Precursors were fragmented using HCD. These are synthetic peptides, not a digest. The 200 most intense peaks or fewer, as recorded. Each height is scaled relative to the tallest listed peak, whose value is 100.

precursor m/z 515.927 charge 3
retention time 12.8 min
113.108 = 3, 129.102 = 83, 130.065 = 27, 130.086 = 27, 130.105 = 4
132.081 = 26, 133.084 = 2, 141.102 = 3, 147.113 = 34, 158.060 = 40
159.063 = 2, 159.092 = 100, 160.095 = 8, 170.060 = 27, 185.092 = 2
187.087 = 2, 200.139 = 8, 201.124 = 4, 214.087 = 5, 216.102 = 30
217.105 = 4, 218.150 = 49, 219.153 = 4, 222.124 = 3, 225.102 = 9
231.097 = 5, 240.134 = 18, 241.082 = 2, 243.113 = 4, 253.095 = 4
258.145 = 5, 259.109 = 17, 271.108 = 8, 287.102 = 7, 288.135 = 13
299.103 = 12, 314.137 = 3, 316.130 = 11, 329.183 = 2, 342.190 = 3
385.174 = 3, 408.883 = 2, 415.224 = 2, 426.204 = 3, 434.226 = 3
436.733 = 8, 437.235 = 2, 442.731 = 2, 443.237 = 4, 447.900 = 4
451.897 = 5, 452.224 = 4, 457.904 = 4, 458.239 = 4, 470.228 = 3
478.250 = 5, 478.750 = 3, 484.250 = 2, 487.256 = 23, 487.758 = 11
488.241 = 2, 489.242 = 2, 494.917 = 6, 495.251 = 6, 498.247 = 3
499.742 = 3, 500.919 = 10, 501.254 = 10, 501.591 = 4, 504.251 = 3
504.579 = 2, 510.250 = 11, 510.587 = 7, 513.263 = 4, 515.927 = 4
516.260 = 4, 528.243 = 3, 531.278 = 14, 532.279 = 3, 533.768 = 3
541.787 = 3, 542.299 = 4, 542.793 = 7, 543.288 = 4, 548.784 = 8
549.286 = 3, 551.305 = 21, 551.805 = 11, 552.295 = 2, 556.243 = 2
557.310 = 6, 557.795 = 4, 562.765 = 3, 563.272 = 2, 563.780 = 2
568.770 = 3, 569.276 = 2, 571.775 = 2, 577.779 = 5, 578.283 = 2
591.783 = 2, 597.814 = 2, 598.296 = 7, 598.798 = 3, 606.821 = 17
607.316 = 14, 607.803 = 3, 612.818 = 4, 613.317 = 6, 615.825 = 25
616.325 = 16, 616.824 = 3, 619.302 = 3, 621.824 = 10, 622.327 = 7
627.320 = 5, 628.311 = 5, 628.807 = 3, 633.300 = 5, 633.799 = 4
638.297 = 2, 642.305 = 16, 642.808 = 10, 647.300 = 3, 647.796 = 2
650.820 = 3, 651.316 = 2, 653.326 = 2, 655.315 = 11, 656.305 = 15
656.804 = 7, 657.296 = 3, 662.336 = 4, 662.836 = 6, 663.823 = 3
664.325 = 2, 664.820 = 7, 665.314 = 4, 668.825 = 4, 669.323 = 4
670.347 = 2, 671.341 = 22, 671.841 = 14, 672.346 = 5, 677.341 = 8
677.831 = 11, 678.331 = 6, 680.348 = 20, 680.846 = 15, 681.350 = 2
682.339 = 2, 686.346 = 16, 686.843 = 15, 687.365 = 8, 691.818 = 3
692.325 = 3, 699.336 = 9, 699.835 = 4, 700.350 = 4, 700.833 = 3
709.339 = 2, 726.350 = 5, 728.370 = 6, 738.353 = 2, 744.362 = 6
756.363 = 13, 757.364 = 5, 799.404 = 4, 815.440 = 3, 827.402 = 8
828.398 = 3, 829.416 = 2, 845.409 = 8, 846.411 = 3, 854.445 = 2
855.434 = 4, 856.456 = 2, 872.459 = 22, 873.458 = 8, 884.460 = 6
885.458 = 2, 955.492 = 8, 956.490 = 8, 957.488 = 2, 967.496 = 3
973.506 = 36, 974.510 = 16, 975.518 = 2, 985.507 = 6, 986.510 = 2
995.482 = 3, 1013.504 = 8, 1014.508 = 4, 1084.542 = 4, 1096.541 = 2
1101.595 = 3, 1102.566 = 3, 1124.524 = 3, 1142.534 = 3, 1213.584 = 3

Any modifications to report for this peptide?
Modifications to report: none.

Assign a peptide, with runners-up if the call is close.
WEEKTGQRPSEAK (near certain, 99%)

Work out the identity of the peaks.
129.102 [y1-H2O], 130.086 [y1-NH3], 130.105 [y1-H2O isotope], 147.113 [y1], 159.092 [imm. W], 160.095 [imm. W isotope], 185.092 [int(PS)], 200.139 [y2-H2O], 201.124 [y2-NH3], 218.150 [y2], 219.153 [y2 isotope], 240.134 [int(EK-H2O)], 258.145 [int(EK)], 288.135 [a2], 314.137 [int(PSE)], 316.130 [b2], 329.183 [y3-H2O], 342.190 [int(GQR)], 385.174 [int(PSEA)], 434.226 [y4], 436.733 [y8²⁺], 437.235 [y8²⁺ isotope], 443.237 [int(TGQR)], 478.250 [y9-H2O²⁺], 478.750 [y9-H2O²⁺ isotope], 487.256 [y9²⁺], 487.758 [y9²⁺ isotope], 499.742 [b8-NH3²⁺], 510.250 [precursor-NH3³⁺], 510.587 [precursor-NH3³⁺ isotope], 513.263 [y5-H2O], 515.927 [precursor³⁺], 516.260 [precursor³⁺ isotope], 531.278 [y5], 532.279 [y5 isotope], 542.299 [y10-H2O²⁺], 542.793 [y10-NH3²⁺], 551.305 [y10²⁺], 551.805 [y10²⁺ isotope], 556.243 [b4-NH3], 591.783 [b10-NH3²⁺], 606.821 [y11-H2O²⁺], 615.825 [y11²⁺], 616.325 [y11²⁺ isotope], 616.824 [y11²⁺ 2nd isotope], 656.305 [b5-H2O], 664.820 [b11²⁺], 670.347 [y6-NH3], 671.341 [y12-H2O²⁺], 671.841 [y12-H2O²⁺ isotope], 672.346 [y12-H2O²⁺ 2nd isotope], 680.348 [y12²⁺], 680.846 [y12²⁺ isotope], 681.350 [y12²⁺ 2nd isotope], 691.818 [b12-NH3²⁺], 692.325 [b12-NH3²⁺ isotope], 815.440 [y7], 854.445 [y8-H2O], 855.434 [y8-NH3], 872.459 [y8], 873.458 [y8 isotope], 955.492 [y9-H2O], 956.490 [y9-H2O isotope], 957.488 [y9-H2O 2nd isotope], 973.506 [y9], 974.510 [y9 isotope], 975.518 [y9 2nd isotope], 1101.595 [y10]

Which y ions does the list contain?
y1, y2, y4, y5, y7, y8, y9, y10, y11 and y12.

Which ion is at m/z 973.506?
The peak at m/z 973.506 is the ion y9, which here means the last 9 residues (TGQRPSEAK), charge 1+.

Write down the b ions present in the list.
b2 and b11.